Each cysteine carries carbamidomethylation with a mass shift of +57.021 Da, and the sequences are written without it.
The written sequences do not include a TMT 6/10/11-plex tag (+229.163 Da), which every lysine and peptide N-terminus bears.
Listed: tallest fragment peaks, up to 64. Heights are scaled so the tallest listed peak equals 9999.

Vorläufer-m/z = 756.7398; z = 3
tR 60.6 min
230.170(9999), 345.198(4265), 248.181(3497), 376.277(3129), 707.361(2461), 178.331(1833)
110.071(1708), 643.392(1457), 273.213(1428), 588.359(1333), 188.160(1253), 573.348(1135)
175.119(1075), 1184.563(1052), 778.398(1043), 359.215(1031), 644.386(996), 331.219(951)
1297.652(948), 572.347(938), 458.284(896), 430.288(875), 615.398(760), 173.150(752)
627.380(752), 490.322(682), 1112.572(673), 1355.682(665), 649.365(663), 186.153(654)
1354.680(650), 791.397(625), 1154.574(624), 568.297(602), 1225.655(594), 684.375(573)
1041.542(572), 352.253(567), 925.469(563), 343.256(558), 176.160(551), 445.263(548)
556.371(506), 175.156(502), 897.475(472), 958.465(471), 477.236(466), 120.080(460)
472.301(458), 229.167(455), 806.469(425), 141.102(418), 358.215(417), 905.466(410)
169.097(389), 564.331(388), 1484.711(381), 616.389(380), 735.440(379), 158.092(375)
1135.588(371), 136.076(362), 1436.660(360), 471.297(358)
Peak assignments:
mz,ion
376.277,y1
490.322,y2
627.380,y3
345.198,b1
458.284,b2
684.375,b4
707.361,b10^2
430.288,a2
110.071,immonium H
230.170,cleaved tag
Hits:
  DLPETLNELHLDHNK with a sodium ion in place of a proton (+21.982 Da) (unlocalised) (probable)
Source protein: Biglycan (BGN, P21810) | Protein positions: 226-240 | Observed mass: 2267.198 Da

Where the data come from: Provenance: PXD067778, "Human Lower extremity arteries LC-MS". Species: Homo sapiens. Recorded for this sample: material: lower extremity artery. Digest: trypsin. Spectra from TripleTOF 5600, fragmentation method HCD.